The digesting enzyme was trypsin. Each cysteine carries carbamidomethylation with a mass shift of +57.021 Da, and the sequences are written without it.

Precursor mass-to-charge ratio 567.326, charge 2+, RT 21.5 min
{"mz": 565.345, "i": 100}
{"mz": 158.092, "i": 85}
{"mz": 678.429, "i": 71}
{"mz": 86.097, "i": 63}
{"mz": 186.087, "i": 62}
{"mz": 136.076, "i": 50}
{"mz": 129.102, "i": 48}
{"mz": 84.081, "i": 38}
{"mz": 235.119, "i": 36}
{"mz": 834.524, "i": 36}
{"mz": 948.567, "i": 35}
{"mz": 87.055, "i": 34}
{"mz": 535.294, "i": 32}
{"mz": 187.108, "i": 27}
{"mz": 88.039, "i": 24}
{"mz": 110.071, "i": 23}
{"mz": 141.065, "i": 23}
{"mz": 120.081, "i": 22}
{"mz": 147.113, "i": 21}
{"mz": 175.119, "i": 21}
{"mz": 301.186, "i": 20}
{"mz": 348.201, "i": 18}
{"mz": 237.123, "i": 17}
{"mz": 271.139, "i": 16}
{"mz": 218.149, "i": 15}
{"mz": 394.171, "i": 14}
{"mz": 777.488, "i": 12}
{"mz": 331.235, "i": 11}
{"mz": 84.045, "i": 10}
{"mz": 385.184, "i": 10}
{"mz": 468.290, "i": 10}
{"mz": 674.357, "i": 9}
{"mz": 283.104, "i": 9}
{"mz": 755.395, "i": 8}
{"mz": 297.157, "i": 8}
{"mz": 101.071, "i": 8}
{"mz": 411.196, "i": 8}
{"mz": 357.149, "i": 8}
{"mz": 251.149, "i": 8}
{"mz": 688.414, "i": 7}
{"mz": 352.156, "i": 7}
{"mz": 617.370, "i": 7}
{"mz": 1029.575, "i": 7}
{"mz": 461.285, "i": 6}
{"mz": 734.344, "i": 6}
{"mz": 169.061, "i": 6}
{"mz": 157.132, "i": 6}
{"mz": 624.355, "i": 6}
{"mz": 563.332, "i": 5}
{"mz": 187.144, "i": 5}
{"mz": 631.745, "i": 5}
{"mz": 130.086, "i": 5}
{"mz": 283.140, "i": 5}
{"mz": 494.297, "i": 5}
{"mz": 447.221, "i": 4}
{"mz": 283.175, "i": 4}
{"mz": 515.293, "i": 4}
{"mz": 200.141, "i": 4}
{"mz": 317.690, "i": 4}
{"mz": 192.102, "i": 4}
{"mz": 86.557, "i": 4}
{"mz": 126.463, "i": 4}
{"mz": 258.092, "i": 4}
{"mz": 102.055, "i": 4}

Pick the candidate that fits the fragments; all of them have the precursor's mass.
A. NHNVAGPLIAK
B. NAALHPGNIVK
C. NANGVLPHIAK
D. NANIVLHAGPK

The answer is C. Per candidate, the matched b and y ions number 3 for A, 3 for B, 12 for C and 5 for D.

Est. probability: 99%
Annotated peaks: y1 (147.113); y2 (218.149); y3 (331.235); y4 (468.290); y5 (565.345); y5^2+ (283.175); y6 (678.429); y7 (777.488); y8 (834.524); y9 (948.567); b2 (186.087); b4 (357.149); y1-H2O (129.102); y1-NH3 (130.086); y2-H2O (200.141); b2-NH3 (169.061); b3-NH3 (283.104); a1 (87.055); a2 (158.092); int PH (235.119); int HI (251.149); int NGV (271.139); int LPH (348.201); int LPHI (461.285); imm(K-NH3) (84.081); imm(L/I) (86.097); imm(H) (110.071)